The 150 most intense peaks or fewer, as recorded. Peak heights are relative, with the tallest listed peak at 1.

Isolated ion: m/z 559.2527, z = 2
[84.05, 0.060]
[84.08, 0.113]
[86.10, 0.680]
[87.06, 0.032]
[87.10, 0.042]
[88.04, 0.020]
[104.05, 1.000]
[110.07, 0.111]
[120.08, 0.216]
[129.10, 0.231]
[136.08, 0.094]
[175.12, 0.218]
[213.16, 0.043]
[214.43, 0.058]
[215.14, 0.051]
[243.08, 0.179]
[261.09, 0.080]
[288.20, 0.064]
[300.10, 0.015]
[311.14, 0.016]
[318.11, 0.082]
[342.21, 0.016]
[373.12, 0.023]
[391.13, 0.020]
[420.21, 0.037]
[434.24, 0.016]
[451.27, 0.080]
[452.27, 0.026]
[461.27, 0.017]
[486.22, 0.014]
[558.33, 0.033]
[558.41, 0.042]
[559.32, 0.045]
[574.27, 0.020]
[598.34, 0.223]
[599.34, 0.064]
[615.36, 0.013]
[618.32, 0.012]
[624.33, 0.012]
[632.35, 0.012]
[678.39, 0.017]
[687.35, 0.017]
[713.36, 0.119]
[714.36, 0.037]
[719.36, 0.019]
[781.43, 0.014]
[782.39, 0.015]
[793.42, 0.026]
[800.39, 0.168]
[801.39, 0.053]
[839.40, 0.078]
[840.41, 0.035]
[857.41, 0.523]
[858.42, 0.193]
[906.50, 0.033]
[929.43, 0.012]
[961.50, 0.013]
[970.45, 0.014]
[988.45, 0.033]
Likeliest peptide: [Acetyl]-SMGSDFYLR
Probability correct: 99%
PTMs: acetylation on the N-terminus; Error: -0.1 ppm; Bonds covered: 8 of 8; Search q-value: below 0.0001; From protein: Mago homolog B, exon junction complex core component (Magohb, A0A023T778); Protein positions: 2-10; Protein's organism: Mus musculus; Observed mass: 1116.491 Da
Peak assignments:
| m/z | ion |
|---|---|
| 175.12 | y(1) |
| 288.20 | y(2) |
| 451.27 | y(3) |
| 598.34 | y(4) |
| 713.36 | y(5) |
| 800.39 | y(6) |
| 857.41 | y(7) |
| 988.45 | y(8) |
| 261.09 | b(2) |
| 318.11 | b(3) |
| 434.24 | y(3)-NH3 |
| 839.40 | y(7)-H2O |
| 420.21 | y(7)-H2O(2+) |
| 970.45 | y(8)-H2O |
| 486.22 | y(8)-NH3(2+) |
| 243.08 | b(2)-H2O |
| 300.10 | b(3)-H2O |
| 311.14 | int. FY |
| 391.13 | int. MGSD |
| 86.10 | immonium L/I |
| 88.04 | immonium D |
| 104.05 | immonium M |
| 120.08 | immonium F |
| 136.08 | immonium Y |
| 87.10 | immonium L/I+i |
| 452.27 | y(3)+i |
| 599.34 | y(4)+i |
| 714.36 | y(5)+i |
| 801.39 | y(6)+i |
| 840.41 | y(7)-H2O+i |
| 858.42 | y(7)+i |

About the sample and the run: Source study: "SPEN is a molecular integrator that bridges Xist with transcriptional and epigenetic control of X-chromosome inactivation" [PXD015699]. The sample is from Mus musculus. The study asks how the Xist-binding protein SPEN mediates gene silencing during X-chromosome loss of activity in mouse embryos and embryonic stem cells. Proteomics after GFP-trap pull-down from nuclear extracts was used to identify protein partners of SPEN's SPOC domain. Experimental condition: material: nuclear extract; extract: GFP-trap immunoprecipitate. The enzyme used for digestion was trypsin. The instrument in this experiment was Q Exactive HF-X; ions were fragmented by HCD.